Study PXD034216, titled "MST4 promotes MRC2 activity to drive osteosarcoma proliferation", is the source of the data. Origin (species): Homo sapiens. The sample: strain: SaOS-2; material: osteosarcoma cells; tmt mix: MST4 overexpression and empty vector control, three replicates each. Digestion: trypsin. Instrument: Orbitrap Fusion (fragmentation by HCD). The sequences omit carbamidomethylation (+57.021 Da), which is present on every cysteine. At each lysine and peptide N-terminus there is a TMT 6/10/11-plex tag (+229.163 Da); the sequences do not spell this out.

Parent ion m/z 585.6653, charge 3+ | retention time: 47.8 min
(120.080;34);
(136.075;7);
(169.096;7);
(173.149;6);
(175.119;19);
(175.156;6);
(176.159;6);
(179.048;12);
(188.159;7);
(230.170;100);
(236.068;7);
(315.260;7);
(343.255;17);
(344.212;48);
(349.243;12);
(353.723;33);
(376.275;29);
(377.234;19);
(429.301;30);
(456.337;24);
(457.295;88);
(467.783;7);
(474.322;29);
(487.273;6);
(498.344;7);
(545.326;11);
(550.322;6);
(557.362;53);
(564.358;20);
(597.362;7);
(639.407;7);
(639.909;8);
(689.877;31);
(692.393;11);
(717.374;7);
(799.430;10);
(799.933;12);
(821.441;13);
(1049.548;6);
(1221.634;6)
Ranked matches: {"FPAFELDSSKR": "secure"}
Monoisotopic mass: 1753.9769 Da | Precursor error: -1.6 ppm | Bonds covered: 6 of 10 | Protein: LanC-like protein 2 (LANCL2, Q9NS86) | Residues: 439-449 | Species: Homo sapiens | Stretches of unproven order: P2-A3, L6-D7, S8-K10
Ion assignments: 175.119 [y1 +R]; 353.723 [y4++ +SSK]; 467.783 [y6++ +LD]; 689.877 [y10++]; 377.234 [b1 +F]; 545.326 [b3 +PA]; 692.393 [b4 +F]; 821.441 [b5 +E]; 1049.548 [b7 +LD]; 349.243 [a1]; 120.080 [imm F]; 230.170 [whole tag]